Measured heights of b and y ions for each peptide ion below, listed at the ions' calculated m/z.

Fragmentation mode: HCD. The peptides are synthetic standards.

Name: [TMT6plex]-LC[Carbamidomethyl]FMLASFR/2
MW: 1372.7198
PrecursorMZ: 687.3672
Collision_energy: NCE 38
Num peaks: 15
175.119 94 y_1
322.187 16 y_2
343.254 57 b_1
409.219 14 y_3
480.257 16 y_4
503.285 46 b_2
593.341 14 y_5
650.353 63 b_3
724.381 18 y_6
781.394 100 b_4
871.449 28 y_7
894.478 65 b_5
965.515 48 b_6
1031.480 67 y_8
1052.547 29 b_7

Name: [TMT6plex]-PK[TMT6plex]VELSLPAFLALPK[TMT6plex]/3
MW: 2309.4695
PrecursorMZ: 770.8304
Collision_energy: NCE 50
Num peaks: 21
237.168 3 y_2^2+
342.744 11 b_2^2+
376.276 40 y_1
392.278 11 b_3^2+
456.800 70 b_4^2+
473.328 100 y_2
513.342 28 b_5^2+
556.858 48 b_6^2+
586.413 7 y_3
613.400 11 b_7^2+
657.450 6 y_4
661.926 2 b_8^2+
684.481 18 b_2
697.445 2 b_9^2+
770.534 1 y_5
783.549 10 b_3
912.592 30 b_4
1025.676 11 b_5
1112.708 13 b_6
1198.776 2 y_9
1225.792 4 b_7

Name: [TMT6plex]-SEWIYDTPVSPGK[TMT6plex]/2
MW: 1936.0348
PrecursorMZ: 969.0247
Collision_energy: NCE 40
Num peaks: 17
317.202 25 b_1
376.276 25 y_1
433.297 10 y_2
446.245 100 b_2
530.350 85 y_3
617.382 44 y_4
632.324 72 b_3
716.450 3 y_5
745.408 32 b_4
746.406 10 y_11^2+
813.503 21 y_6
908.472 8 b_5
914.551 7 y_7
1023.498 34 b_6
1029.578 2 y_8
1124.546 6 b_7
1192.641 2 y_9

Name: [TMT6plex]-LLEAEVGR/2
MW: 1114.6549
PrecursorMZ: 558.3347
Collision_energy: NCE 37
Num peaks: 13
175.119 47 y_1
232.140 8 y_2
331.209 59 y_3
343.254 41 b_1
456.338 21 b_2
460.251 5 y_4
531.289 41 y_5
585.381 48 b_3
656.418 42 b_4
660.331 19 y_6
773.415 50 y_7
785.461 100 b_5
884.529 19 b_6

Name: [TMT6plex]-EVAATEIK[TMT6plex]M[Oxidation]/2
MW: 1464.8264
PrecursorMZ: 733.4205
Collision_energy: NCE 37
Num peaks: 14
359.213 100 b_1
458.281 64 b_2
523.311 6 y_2
529.318 63 b_3
600.355 50 b_4
636.395 4 y_3
650.897 35 b_8^2+
765.438 2 y_4
830.446 68 b_6
866.485 2 y_5
937.523 3 y_6
943.530 36 b_7
1008.560 2 y_7
1107.628 3 y_8

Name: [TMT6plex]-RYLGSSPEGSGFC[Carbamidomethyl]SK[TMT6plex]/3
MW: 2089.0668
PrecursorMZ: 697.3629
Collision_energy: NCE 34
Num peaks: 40
193.639 3 b_1^2+
275.171 3 b_2^2+
312.173 24 y_3^2+
331.713 2 b_3^2+
360.224 3 b_4^2+
376.276 35 y_1
385.707 6 y_4^2+
386.271 5 b_1
403.740 6 b_5^2+
414.218 1 y_5^2+
447.256 20 b_6^2+
457.734 2 y_6^2+
463.308 83 y_2
486.245 1 y_7^2+
495.782 8 b_7^2+
549.335 2 b_2
560.303 53 b_8^2+
588.814 32 b_9^2+
599.292 23 y_9^2+
623.338 100 y_3
632.330 28 b_10^2+
642.808 3 y_10^2+
660.841 40 b_11^2+
662.419 3 b_3
719.440 3 b_4
734.375 19 b_12^2+
770.407 22 y_4
806.472 4 b_5
814.390 7 b_13^2+
827.428 28 y_5
893.504 13 b_6
914.460 11 y_6
971.482 25 y_7
1100.524 5 y_8
1119.600 8 b_8
1176.621 4 b_9
1197.577 4 y_9
1263.653 2 b_10
1320.675 5 b_11
1467.743 1 b_12

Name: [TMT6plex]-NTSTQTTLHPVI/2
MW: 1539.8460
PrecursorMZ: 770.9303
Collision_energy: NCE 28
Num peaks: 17
231.170 1 y_2
328.223 37 y_3
344.213 2 b_1
445.261 1 b_2
465.282 12 y_4
532.293 1 b_3
578.366 2 y_5
607.322 100 b_9^2+
633.341 1 b_4
655.849 11 b_10^2+
705.383 43 b_11^2+
761.399 4 b_5
862.447 3 b_6
963.494 14 b_7
1076.578 44 b_8
1096.600 2 y_10
1213.637 33 b_9